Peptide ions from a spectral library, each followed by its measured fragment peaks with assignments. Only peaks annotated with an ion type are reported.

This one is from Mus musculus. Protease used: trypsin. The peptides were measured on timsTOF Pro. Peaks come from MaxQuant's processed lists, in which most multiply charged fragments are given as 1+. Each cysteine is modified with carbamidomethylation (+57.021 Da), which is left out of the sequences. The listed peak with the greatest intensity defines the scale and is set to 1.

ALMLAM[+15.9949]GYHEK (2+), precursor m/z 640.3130
217.137 [0.044] int LM-CO
245.131 [0.050] int LM
276.154 [0.098] y2
316.168 [0.219] b3
358.148 [0.024] int GYH
413.212 [0.189] y3
505.186 [0.025] int M[+15.9949]GYH
576.277 [0.082] y4
633.299 [0.269] y5
716.335 [0.208] y6-CH4SO
762.316 [0.032] y6-H2O
780.333 [0.365] y6
787.369 [0.486] y7-CH4SO
851.370 [1.000] y7
900.454 [0.301] y8-CH4SO
946.451 [0.018] y8-H2O
964.455 [0.647] y8
1031.491 [0.134] y9-CH4SO
1095.494 [0.352] y9
1279.616 [0.187] prec
Assignment confidence: 0.99

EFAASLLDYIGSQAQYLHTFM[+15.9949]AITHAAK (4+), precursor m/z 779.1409
249.122 [0.023] a2
277.118 [0.027] b2
279.096 [0.024] int DY
330.144 [0.083] b3-H2O
348.154 [0.044] b3
426.247 [0.024] y4
429.234 [0.117] int SLLD
488.212 [0.053] b5-H2O
505.263 [0.024] int LLDY
601.296 [0.089] b6-H2O
619.307 [0.062] b6
645.329 [0.067] y17+++
711.416 [0.041] y7
714.380 [0.032] b7-H2O
732.393 [0.063] b7
760.391 [0.074] y13++
760.888 [0.109] y13++ isotope
824.413 [0.066] y14++
829.414 [0.060] b8-H2O
847.417 [0.148] b8
859.935 [0.159] y15++
1010.482 [0.065] b9
1105.548 [0.044] b10-H2O
1243.625 [0.029] y11
1248.113 [0.032] y22++
1629.813 [0.047] y14-H2O
1846.928 [0.122] y16
1870.942 [0.033] b17
1926.976 [0.123] y18-CH4SO
1933.954 [0.187] y17
1972.957 [0.033] y18-H2O
1973.961 [0.158] y18-NH3
1990.976 [1.000] y18
2040.068 [0.065] y19-CH4SO
2104.060 [0.338] y19
2250.104 [0.032] y20-NH3
2267.113 [0.102] y20
2382.149 [0.090] y21
Assignment confidence: 0.99